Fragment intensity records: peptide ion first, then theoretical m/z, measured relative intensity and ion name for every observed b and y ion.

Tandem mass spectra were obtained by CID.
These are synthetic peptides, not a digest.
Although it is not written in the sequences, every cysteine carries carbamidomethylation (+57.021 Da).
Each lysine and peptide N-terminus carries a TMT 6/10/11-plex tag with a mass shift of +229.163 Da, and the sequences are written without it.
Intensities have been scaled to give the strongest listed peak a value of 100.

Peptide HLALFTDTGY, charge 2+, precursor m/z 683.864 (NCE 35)
239.103 4 y2
340.150 11 y3
367.229 6 b1
406.255 9 b5 2+
455.177 5 y4
456.779 11 b6 2+
480.313 12 b2
514.292 74 b7 2+
551.350 34 b3
556.225 68 y5
564.816 100 b8 2+
593.327 51 b9 2+
664.434 59 b4
703.293 16 y6
811.503 70 b5
816.377 10 y7
887.415 4 y8
912.550 27 b6
1000.499 1 y9
1027.577 28 b7
1128.625 2 b8
1185.646 4 b9

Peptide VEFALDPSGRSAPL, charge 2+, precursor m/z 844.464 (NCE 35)
329.239 3 b1
458.281 6 b2
605.350 5 b3
651.356 2 b10 2+
676.387 8 b4
694.872 1 b11 2+
730.391 8 b12 2+
778.917 3 b13 2+
784.431 100 y8
789.471 7 b5
899.458 3 y9
904.498 90 b6
1012.542 2 y10
1083.579 2 y11
1230.648 4 y12
1359.690 2 y13
1459.774 2 b12

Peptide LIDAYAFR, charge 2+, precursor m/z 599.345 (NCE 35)
175.119 3 y1
322.187 2 y2
343.254 15 b1
393.224 1 y3
428.222 1 y7 2+
456.338 7 b2
556.288 3 y4
571.365 96 b3
627.325 100 y5
642.402 9 b4
742.352 10 y6
805.466 15 b5
855.436 19 y7
876.503 25 b6
1023.571 12 b7

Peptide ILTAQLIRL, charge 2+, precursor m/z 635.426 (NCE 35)
288.203 5 y2
343.254 37 b1
401.287 4 y3
456.338 25 b2
514.371 4 y4
557.386 18 b3
569.879 65 b8 2+
628.423 6 b4
642.430 4 y5
713.467 16 y6
756.482 52 b5
814.515 54 y7
869.566 48 b6
927.599 100 y8
982.650 20 b7

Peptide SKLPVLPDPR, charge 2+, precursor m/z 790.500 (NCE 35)
272.172 40 y2
654.918 1 b8 2+
674.460 3 b2
696.404 1 y6
1096.749 3 b6
1308.829 100 b8

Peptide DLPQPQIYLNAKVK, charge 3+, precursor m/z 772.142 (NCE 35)
345.197 68 b1
376.276 45 y1
416.805 12 y3 2+
452.323 18 y4 2+
458.281 64 b2
475.344 25 y2
509.345 23 y5 2+
555.334 12 b3
565.887 17 y6 2+
647.418 29 y7 2+
683.393 100 b4
703.960 25 y8 2+
780.445 3 b5
816.516 85 y10 2+
832.602 20 y3
880.545 10 y11 2+
903.639 20 y4
908.504 22 b6
920.540 31 b12 2+
929.072 87 y12 2+
970.074 21 b13 2+
985.614 51 y13 2+
1017.682 38 y5
1021.588 17 b7
1130.766 16 y6
1184.651 7 b8
1293.829 23 y7
1297.735 7 b9
1406.914 5 y8
1411.778 3 b10
1482.815 4 b11
1534.972 1 y9
1632.025 7 y10

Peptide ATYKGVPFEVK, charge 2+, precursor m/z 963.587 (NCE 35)
301.207 2 b1
376.276 20 y1
402.255 2 b2
475.344 18 y2
490.302 1 b5 2+
539.837 4 b6 2+
565.318 5 b3
588.363 1 b7 2+
604.387 8 y3
661.897 2 b8 2+
681.431 7 y8 2+
726.419 19 b9 2+
751.455 3 y4
762.963 10 y9 2+
775.953 13 b10 2+
813.487 24 y10 2+
848.508 100 y5
922.576 25 b4
947.576 7 y6
979.598 20 b5
1004.598 24 y7
1078.666 69 b6
1322.787 7 b8
1361.856 7 y8
1451.830 19 b9
1524.919 4 y9
1550.898 14 b10
1625.967 5 y10

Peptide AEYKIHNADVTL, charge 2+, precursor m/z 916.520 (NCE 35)
301.207 1 b1
430.250 4 b2
518.282 1 y5
593.313 1 b3
600.861 14 b6 2+
657.882 14 b7 2+
693.401 9 b8 2+
701.898 4 y10 2+
750.914 100 b9 2+
769.384 5 y7
800.448 53 b10 2+
850.972 17 b11 2+
882.468 2 y8
950.571 7 b4
1063.655 9 b5
1200.714 4 b6
1239.726 1 y9
1402.789 2 y10
1531.832 1 y11

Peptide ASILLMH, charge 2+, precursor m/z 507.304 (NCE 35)
156.077 30 y1
287.117 22 y2
388.239 2 b2
400.201 6 y3
501.323 4 b3
614.407 27 b4
727.492 79 b5
858.532 100 b6

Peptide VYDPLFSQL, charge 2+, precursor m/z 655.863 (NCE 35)
260.160 7 y2
329.239 1 b1
347.193 25 y3
492.302 5 b2
494.261 17 y4
607.345 17 y5
704.398 13 y6
817.466 80 b5
819.425 5 y7
964.534 100 b6
1051.566 25 b7

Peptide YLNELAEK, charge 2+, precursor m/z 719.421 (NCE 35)
345.223 2 y4 2+
376.276 91 y1
393.234 81 b1
505.318 50 y2
506.318 63 b2
523.308 7 y7 2+
576.355 82 y3
620.361 57 b3
689.440 100 y4
749.403 100 b4
818.482 38 y5
862.487 63 b5
932.525 99 y6
933.524 78 b6
1045.609 92 y7
1062.567 77 b7

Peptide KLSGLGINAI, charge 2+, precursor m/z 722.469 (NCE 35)
317.182 2 y3
479.328 11 b5 2+
507.839 43 b6 2+
564.381 30 b7 2+
587.428 6 b1
600.372 3 y6
621.403 100 b8 2+
656.921 69 b9 2+
657.393 53 y7
700.512 9 b2
787.544 4 b3
844.566 3 b4
857.509 1 y9
957.650 8 b5
1014.671 7 b6
1127.755 12 b7

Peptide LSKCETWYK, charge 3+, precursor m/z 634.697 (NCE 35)
188.642 2 y1 2+
343.254 15 b1
376.276 40 y1
394.276 11 b3 2+
430.286 5 b2
474.291 10 b4 2+
538.812 75 b5 2+
539.339 100 y2
558.273 1 y6 2+
589.336 40 b6 2+
682.376 41 b7 2+
725.418 36 y3
736.902 18 y7 2+
763.908 31 b8 2+
780.418 98 y8 2+
787.544 3 b3
826.466 45 y4
955.509 8 y5
1076.617 4 b5
1115.539 10 y6
1177.665 4 b6
1363.744 2 b7